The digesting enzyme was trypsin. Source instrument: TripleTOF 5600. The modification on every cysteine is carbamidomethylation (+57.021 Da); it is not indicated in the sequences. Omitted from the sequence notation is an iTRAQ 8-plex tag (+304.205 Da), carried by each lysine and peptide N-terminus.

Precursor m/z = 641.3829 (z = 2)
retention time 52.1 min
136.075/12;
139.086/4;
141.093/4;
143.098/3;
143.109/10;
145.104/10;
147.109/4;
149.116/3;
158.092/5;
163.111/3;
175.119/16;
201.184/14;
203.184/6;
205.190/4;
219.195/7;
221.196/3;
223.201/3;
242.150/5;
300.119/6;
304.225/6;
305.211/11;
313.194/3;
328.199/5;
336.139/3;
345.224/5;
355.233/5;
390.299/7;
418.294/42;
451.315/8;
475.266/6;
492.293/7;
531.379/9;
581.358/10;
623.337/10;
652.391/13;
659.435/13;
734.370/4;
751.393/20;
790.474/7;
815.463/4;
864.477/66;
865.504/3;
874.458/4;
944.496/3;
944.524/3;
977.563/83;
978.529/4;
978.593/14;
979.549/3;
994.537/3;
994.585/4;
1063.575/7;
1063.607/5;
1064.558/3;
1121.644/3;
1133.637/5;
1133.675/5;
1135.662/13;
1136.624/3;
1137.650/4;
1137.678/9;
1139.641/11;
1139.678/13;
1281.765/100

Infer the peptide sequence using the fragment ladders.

The precursor at m/z 641.3829 with charge 2+ has a neutral mass of 1280.751 Da.

Start at 19.018 (water plus a proton) and follow the y series from the C-terminus:
y1 175.119: +156.101 = R
y3 345.224: +170.105 = a gap, perhaps A + V, or G + L/I
y4 492.293: +147.069 = F
y5 623.337: +131.044 = M
y6 751.393: +128.056 = Q
y7 864.477: +113.084 = L/I
Remainder from the last y ion to MH+: 417.28 = L/I with the terminal +304.21

Stepping through the b ions from the N-terminus, beginning from a proton (1.007):
b1 418.294: +417.287 = L/I with the terminal +304.21
b2 531.379: +113.085 = L/I
b3 659.435: +128.056 = Q
b4 790.474: +131.039 = M

That gives LLQMF{170.105}R; these steps do not settle the rest. Leu and Ile weigh the same, so both are written L.

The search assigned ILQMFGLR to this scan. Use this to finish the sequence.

170.105 Da is GL, whose residues add up to 170.106.
Calculated mass 1280.758 Da; observed 1280.751 Da.

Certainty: fairly confident
Other candidates: LLQMFGLR [doubtful]
Peaks accounted for (best match):
  1281.765 parent
  864.477 y7
  418.294 b1
  751.393 y6
  175.119 y1
  659.435 b3
  305.211 whole tag
  623.337 y5
  531.379 b2
  390.299 a1
  492.293 y4
  790.474 b4
  475.266 y4-NH3
  158.092 y1-NH3
  345.224 y3
  328.199 y3-NH3
  994.585 b6
  734.370 y6-NH3
  336.139 internal MFG